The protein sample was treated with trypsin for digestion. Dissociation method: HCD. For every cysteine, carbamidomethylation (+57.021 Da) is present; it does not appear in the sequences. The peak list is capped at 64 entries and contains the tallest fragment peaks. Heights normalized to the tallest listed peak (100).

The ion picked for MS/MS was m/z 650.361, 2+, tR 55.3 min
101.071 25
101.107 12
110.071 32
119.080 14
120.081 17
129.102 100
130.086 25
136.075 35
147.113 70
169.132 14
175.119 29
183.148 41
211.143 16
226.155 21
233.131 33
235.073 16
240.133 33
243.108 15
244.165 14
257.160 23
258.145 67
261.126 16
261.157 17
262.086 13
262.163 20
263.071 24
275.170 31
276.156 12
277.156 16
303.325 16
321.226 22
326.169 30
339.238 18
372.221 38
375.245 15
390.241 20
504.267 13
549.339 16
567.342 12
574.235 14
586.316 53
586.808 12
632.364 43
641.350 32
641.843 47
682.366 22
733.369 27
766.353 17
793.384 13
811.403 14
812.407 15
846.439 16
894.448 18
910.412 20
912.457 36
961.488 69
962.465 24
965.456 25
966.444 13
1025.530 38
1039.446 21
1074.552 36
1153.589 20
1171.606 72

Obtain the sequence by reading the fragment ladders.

The precursor at m/z 650.361 with charge 2+ has a neutral mass of 1298.707 Da.

From a start of water plus a proton (19.018), the y ions read from the C-terminal end:
y1 147.113: +128.095 = K
y2 275.170: +128.057 = Q
y? 733.369: +458.199 = a gap (residues unknown)
y? 846.439: +113.070 = L/I
y? 1074.552: +228.113 = a gap consistent with D + L/I, or E + V, or M + P
y? 1171.606: +97.054 = P
Whole peptide (MH+) minus the last y ion: 128.11 = K

b series, N-terminal end first, starting from the mass of a proton (1.007):
b2 226.155: +225.148 = a gap consistent with K + P
b3 339.238: +113.083 = L/I
b5 567.342: +228.104 = a gap consistent with D + L/I, or E + V, or M + P, or N + N
b6 682.366: +115.024 = D
b7 811.403: +129.037 = E
b8 912.457: +101.054 = T
b9 1025.530: +113.073 = L/I
b10 1153.589: +128.059 = Q
Delta mass, final b ion to full peptide (MH+ minus water): 128.12 = K

Across the two ladders, b 339.238 to the complement of y 846.439: 115.04 = D

The peptide matched here is KPIDIDETIQK; its mass is calculated as 1298.708 Da. The ladders do not distinguish L from I.

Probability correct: 0.99
Annotated peaks: 101.071 (Q immonium) | 101.107 (a1) | 129.102 (y1-H2O) | 130.086 (y1-NH3) | 147.113 (y1) | 183.148 (internal-PI-CO) | 211.143 (internal-PI) | 226.155 (b2) | 257.160 (y2-H2O) | 258.145 (y2-NH3) | 275.170 (y2) | 321.226 (b3-H2O) | 326.169 (internal-PID) | 339.238 (b3) | 504.267 (b9-H2O 2+) | 549.339 (b5-H2O) | 567.342 (b5) | 586.316 (y10 2+) | 641.350 (p-H2O 2+) | 641.843 (p-NH3 2+) | 682.366 (b6) | 733.369 (y6) | 811.403 (b7) | 846.439 (y7) | 894.448 (b8-H2O) | 912.457 (b8) | 961.488 (y8) | 1025.530 (b9) | 1074.552 (y9) | 1153.589 (b10) | 1171.606 (y10)